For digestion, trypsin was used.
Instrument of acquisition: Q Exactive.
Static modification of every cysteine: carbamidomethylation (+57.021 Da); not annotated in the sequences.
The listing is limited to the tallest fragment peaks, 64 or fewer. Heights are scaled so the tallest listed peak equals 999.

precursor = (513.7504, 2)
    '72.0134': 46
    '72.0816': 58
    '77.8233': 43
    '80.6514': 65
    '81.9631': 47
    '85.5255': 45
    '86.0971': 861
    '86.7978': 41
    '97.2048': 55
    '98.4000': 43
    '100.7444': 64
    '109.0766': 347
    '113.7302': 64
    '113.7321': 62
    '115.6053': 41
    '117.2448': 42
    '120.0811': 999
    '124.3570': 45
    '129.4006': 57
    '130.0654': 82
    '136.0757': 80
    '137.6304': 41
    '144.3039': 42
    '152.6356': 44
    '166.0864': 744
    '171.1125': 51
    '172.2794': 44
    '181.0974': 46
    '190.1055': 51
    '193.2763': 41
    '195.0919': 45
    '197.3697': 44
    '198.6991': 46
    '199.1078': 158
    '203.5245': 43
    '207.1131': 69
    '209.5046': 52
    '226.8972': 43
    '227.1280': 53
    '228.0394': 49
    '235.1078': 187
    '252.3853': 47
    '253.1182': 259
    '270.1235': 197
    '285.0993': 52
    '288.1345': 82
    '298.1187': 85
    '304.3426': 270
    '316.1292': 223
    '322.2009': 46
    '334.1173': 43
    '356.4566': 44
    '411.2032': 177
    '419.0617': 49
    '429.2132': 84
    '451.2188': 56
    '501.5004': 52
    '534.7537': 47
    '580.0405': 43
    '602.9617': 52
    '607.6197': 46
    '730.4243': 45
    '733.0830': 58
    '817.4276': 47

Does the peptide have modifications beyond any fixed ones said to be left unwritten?
The answer is no.

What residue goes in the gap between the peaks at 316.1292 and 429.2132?
The match is leucine or isoleucine (L/I): gap 113.0840, residue mass 113.0841.

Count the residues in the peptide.
The peptide is 8 residues long.

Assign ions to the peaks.
y1 = 166.0864; y2 = 253.1182; y4 = 451.2188; b2 = 316.1292; b3 = 429.2132; y2-H2O = 235.1078; b2-H2O = 298.1187; b3-H2O = 411.2032; a2 = 288.1345; int. PT-CO = 171.1125; int. PT-H2O = 181.0974; int. PT = 199.1078; imm L/I = 86.0971; imm F = 120.0811

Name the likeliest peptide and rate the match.
1. EWLFPTSF (confidence 0.98)

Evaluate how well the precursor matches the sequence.
A theoretical m/z of 513.7502 puts the error at +0.4 ppm.

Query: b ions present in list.
b2 and b3.

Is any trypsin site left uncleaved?
Missed sites: 0.

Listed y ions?
y1, y2 and y4.